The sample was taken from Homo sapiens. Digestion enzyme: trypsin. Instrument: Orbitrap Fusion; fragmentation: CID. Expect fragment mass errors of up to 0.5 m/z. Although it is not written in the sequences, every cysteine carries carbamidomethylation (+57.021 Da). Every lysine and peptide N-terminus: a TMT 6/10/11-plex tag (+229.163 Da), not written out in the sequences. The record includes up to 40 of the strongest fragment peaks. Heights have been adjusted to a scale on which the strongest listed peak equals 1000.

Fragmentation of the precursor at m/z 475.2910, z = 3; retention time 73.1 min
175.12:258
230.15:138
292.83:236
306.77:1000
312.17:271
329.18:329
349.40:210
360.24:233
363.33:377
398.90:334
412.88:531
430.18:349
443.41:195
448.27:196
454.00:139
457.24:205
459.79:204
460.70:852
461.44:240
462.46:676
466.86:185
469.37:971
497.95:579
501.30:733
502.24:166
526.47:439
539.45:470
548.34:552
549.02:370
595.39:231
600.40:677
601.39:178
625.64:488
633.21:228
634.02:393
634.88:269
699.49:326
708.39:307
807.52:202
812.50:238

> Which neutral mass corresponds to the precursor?
1422.851 Da, which is the difference m/z − 1.00728 multiplied by 3.

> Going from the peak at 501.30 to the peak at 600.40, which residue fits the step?
The separation is 99.10, consistent with valine (V) at residue mass 99.07.

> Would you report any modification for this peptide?
No.

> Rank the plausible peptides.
{"RPEIVVATPGR": "99%"}

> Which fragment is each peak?
y(1) 175.12
y(3) 329.18
y(4) 430.18
y(5) 501.30
y(6) 600.40
y(7) 699.49
y(8) 812.50
b(3)^2 306.77
b(4)^2 363.33
b(5)^2 412.88
b(6)^2 462.46
b(7)^2 497.95
b(8)^2 548.34
b(10)^2 625.64
y(3)-17 312.17
b(3)-17 595.39
b(4)-17 708.39
b(5)-17 807.52
prec-18^3 469.37
y(5) iso1 502.24
y(6) iso1 601.39

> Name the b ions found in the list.
b3, b4, b5, b6, b7, b8 and b10.

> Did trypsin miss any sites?
None were missed.